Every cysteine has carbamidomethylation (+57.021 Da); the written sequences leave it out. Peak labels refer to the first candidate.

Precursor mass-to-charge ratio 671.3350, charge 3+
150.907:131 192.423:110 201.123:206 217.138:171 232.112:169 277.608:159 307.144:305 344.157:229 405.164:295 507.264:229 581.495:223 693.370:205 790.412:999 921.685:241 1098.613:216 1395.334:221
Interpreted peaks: [(307.144, "y2"), (507.264, "y4"), (693.370, "y6"), (790.412, "y7"), (405.164, "b3"), (217.138, "a2"), (201.123, "internal-SL")]
Best candidate: MLCVFDIETIPSVSLCK
Estimated confidence: probable
Formula: C88H146N20O27S3; Precursor error: +0.2 ppm; Share of listed intensity explained: 59%; Bond coverage: 5 of 16; Stretches of unproven order: M1-C3, V4-I10, S12-V13, S14-L15, C16-K17

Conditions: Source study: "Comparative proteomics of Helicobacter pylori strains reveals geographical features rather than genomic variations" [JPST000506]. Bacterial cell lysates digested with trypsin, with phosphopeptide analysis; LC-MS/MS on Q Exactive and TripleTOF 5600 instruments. Sample details: organism: Helicobacter pylori. Protease: trypsin.